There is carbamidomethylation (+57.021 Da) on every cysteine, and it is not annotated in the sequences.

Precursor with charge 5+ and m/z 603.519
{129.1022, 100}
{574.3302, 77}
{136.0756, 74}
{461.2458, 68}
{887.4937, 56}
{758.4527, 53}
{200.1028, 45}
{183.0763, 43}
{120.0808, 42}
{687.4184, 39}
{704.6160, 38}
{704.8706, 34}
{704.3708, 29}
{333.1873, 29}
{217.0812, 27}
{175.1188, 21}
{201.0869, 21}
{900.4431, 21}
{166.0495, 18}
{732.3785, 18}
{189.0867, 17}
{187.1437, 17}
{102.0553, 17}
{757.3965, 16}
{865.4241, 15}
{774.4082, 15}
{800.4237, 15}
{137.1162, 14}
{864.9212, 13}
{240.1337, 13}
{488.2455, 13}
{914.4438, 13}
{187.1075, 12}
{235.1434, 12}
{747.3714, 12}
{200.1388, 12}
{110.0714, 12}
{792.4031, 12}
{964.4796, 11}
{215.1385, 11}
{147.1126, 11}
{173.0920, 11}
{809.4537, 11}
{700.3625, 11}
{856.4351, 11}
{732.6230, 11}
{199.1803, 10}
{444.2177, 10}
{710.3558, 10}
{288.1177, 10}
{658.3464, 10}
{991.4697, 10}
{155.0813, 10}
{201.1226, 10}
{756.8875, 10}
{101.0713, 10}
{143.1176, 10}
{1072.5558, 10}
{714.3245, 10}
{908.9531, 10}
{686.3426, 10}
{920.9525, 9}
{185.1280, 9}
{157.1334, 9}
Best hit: AQSEAEKLAKERQEAEEAKEALLQASR, probability 90%
Modifications: none
Matched intensity: 37%
Source protein: Moesin (MSN, P26038)
Taxon: Homo sapiens
Precursor neutral mass: 3012.559 Da
Peaks accounted for:
{129.1022, 100} (none)
{574.3302, 77} (y(5))
{136.0756, 74} (none)
{461.2458, 68} (y(4))
{887.4937, 56} (y(8))
{758.4527, 53} (y(7))
{200.1028, 45} (b(2))
{183.0763, 43} (b(2)-NH3)
{120.0808, 42} (none)
{687.4184, 39} (y(6))
{704.6160, 38} (none)
{704.8706, 34} (none)
{704.3708, 29} (none)
{333.1873, 29} (y(3))
{217.0812, 27} (none)
{175.1188, 21} (y(1))
{201.0869, 21} (none)
{900.4431, 21} (none)
{166.0495, 18} (none)
{732.3785, 18} (none)
{189.0867, 17} (none)
{187.1437, 17} (none)
{102.0553, 17} (imm. E)
{757.3965, 16} (none)
{865.4241, 15} (none)
{774.4082, 15} (none)
{800.4237, 15} (none)
{137.1162, 14} (none)
{864.9212, 13} (none)
{240.1337, 13} (none)
{488.2455, 13} (none)
{914.4438, 13} (none)
{187.1075, 12} (none)
{235.1434, 12} (none)
{747.3714, 12} (none)
{200.1388, 12} (none)
{110.0714, 12} (none)
{792.4031, 12} (none)
{964.4796, 11} (b(17)++)
{215.1385, 11} (none)
{147.1126, 11} (none)
{173.0920, 11} (none)
{809.4537, 11} (none)
{700.3625, 11} (none)
{856.4351, 11} (none)
{732.6230, 11} (none)
{199.1803, 10} (none)
{444.2177, 10} (y(4)-NH3)
{710.3558, 10} (none)
{288.1177, 10} (SEA internal)
{658.3464, 10} (none)
{991.4697, 10} (b(18)-NH3++)
{155.0813, 10} (none)
{201.1226, 10} (none)
{756.8875, 10} (none)
{101.0713, 10} (imm. Q)
{143.1176, 10} (none)
{1072.5558, 10} (none)
{714.3245, 10} (none)
{908.9531, 10} (none)
{686.3426, 10} (none)
{920.9525, 9} (none)
{185.1280, 9} (none)
{157.1334, 9} (none)

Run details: organism=Homo sapiens. Sample conditions: material: breast tumour tissue (FFPE) spiked with super-SILAC mix. Protease used: trypsin. Peptide fragmentation: HCD.